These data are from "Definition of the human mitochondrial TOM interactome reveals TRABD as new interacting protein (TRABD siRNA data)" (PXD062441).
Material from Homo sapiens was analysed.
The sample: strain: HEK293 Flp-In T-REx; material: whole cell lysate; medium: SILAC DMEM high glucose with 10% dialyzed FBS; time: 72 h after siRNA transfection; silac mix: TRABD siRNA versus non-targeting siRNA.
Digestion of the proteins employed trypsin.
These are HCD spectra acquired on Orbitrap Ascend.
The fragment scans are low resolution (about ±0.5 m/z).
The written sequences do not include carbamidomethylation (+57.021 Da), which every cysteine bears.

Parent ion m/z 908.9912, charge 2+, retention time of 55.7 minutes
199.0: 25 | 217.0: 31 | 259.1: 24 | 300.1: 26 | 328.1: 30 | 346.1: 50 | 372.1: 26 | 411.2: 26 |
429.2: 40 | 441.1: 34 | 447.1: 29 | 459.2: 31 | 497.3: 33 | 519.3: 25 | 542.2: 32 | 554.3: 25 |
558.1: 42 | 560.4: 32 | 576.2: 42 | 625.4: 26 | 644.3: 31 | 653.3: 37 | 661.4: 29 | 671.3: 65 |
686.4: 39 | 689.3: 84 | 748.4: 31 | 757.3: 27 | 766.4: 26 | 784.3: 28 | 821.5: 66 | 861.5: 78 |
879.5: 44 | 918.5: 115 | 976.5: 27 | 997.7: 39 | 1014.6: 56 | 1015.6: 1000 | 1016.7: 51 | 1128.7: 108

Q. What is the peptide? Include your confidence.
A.
1. ETSEELLPPPVQTQIK(+8.01) [99%]

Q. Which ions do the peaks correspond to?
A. y4 at 497.3 | y5 at 625.4 | y7 at 821.5 | y8 at 918.5 | y9 at 1015.6 | y10 at 1128.7 | b4 at 447.1 | b5 at 576.2 | b6 at 689.3 | y9-H2O at 997.7 | b3-H2O at 300.1 | b4-H2O at 429.2 | b6-H2O at 671.3 | b7-H2O at 784.3 | y9 13C at 1016.7

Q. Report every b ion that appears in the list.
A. b4, b5 and b6.

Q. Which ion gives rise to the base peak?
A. The ion at m/z 1015.6 is y9, corresponding to the last 9 residues (PPPVQTQIK), charge 1+.

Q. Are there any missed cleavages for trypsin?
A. It has none.